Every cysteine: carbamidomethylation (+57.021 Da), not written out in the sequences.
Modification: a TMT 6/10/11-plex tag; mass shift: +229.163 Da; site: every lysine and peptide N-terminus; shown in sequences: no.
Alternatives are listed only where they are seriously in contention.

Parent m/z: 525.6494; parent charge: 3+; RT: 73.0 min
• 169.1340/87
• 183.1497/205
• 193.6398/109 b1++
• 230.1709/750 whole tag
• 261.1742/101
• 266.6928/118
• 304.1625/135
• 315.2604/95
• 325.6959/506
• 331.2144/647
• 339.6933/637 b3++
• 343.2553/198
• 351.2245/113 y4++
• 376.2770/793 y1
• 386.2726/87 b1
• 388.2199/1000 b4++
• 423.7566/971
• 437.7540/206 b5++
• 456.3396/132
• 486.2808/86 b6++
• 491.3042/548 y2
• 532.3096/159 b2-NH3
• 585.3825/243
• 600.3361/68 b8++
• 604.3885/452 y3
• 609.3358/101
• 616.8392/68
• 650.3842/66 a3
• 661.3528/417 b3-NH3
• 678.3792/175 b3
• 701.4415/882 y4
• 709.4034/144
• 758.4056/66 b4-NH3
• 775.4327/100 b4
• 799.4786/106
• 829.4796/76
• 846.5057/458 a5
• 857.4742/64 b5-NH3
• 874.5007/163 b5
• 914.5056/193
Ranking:
1. RYEPVPLDK (confidence 0.99)
Chemical formula: C67[13C]8H121N15[15N]2O19
Explained intensity: 64%
Cleavages seen: 7 of 8
From protein: Shiftless antiviral inhibitor of ribosomal frameshifting protein homolog (Shfl, Q8CAK3)
Location: 138-146
Taxon: Mus musculus

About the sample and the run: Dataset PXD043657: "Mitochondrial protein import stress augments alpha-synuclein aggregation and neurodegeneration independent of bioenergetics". The sample analysed here came from Mus musculus. Conditions of this sample: material: spinal cord, Triton X-100 insoluble fraction; extract: 0.5% Triton X-100 insoluble fraction. Digested with trypsin. Measured on Orbitrap Fusion Lumos.